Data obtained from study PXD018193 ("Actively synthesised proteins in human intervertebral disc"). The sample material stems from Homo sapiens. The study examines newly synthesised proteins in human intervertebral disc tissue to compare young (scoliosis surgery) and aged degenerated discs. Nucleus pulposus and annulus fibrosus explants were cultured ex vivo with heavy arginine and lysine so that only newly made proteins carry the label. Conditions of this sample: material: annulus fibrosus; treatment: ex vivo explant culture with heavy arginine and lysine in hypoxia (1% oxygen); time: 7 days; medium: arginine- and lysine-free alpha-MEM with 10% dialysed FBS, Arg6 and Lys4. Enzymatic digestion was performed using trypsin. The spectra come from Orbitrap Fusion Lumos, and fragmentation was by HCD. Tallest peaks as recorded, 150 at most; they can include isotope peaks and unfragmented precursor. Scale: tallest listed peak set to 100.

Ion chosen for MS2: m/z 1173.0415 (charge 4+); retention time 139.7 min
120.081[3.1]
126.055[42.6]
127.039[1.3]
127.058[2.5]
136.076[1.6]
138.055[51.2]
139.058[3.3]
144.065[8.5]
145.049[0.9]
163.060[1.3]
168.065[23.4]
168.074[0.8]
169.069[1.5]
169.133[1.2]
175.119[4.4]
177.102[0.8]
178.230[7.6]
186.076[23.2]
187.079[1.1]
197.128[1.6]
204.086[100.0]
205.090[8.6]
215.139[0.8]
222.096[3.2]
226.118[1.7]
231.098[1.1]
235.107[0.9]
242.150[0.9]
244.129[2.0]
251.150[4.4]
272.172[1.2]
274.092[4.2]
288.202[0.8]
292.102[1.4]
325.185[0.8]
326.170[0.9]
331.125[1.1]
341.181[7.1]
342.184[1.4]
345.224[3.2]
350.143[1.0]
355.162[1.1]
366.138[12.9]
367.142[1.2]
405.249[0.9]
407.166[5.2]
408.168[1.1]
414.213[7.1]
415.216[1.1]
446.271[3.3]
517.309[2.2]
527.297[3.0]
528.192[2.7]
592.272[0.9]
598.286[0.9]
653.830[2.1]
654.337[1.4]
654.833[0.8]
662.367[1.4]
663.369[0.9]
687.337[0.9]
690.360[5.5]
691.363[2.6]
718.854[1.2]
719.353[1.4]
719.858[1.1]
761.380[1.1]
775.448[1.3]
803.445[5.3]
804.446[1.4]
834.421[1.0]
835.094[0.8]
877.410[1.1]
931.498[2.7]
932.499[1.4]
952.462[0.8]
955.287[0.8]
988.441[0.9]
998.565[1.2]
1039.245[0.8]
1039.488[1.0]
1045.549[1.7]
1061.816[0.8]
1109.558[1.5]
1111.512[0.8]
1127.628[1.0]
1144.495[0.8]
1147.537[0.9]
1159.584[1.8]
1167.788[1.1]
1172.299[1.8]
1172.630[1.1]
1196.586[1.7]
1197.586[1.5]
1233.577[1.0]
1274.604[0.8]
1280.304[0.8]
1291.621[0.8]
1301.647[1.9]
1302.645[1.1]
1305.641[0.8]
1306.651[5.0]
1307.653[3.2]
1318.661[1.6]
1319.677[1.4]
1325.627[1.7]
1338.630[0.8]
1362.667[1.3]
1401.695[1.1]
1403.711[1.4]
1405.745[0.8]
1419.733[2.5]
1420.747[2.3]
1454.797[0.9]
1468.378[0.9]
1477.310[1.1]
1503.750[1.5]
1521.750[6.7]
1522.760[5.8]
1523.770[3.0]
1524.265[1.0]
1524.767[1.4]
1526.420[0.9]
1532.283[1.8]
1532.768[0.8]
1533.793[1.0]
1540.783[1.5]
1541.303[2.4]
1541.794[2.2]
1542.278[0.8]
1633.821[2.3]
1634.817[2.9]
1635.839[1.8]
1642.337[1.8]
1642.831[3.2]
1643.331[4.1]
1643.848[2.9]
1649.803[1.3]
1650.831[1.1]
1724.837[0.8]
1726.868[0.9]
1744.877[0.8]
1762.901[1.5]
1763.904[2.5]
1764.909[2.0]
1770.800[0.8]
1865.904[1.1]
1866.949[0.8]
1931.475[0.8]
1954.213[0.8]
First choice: IHYLYLQNNFITELPVESFQNATGLR with an N-glycan of about 1607 Da, composition not settled, taking the precursor as the M+2 isotope peak [fairly confident]
Peaks accounted for:
* 175.119 = y1
* 345.224 = y3
* 446.271 = y4
* 517.309 = y5
* 1318.661 = y12
* 251.150 = b2
* 414.213 = b3
* 527.297 = b4
* 690.360 = b5
* 803.445 = b6
* 931.498 = b7
* 1045.549 = b8
* 1159.584 = b9
* 1306.651 = b10
* 653.830 = b10++
* 1419.733 = b11
* 1762.901 = b14
* 1301.647 = y12-NH3
* 1503.750 = b12-NH3
* 662.367 = a5
* 775.448 = a6
* 138.055 = oxonium HexNAc fragment
* 144.065 = oxonium HexNAc fragment
* 168.065 = oxonium HexNAc-2H2O
* 186.076 = oxonium HexNAc-H2O
* 204.086 = oxonium HexNAc
* 366.138 = oxonium HexHexNAc
* 528.192 = oxonium Hex2HexNAc
* 1540.783 = Y0++
* 1642.337 = Y1++
* 169.133 = int(PV-CO)
* 197.128 = int(PV)
* 215.139 = int(IT)
* 231.098 = int(TE)
* 235.107 = int(SF)
* 242.150 = int(LQ)
* 326.170 = int(PVE)
* 120.081 = imm F
* 136.076 = imm Y
* 139.058 = oxonium HexNAc fragment M+1
* 169.069 = oxonium HexNAc-2H2O M+1
* 187.079 = oxonium HexNAc-H2O M+1
* 205.090 = oxonium HexNAc M+1
* 367.142 = oxonium HexHexNAc M+1
* 415.216 = b3 M+1
* 654.337 = b10++ M+1
* 654.833 = b10++ M+2
* 663.369 = a5 M+1
* 691.363 = b5 M+1
* 804.446 = b6 M+1
* 932.499 = b7 M+1
* 1302.645 = y12-NH3 M+1
* 1307.653 = b10 M+1
* 1420.747 = b11 M+1
* 1642.831 = Y1++ M+1
* 1643.331 = Y1++ M+2
* 1763.904 = b14 M+1
* 1764.909 = b14 M+2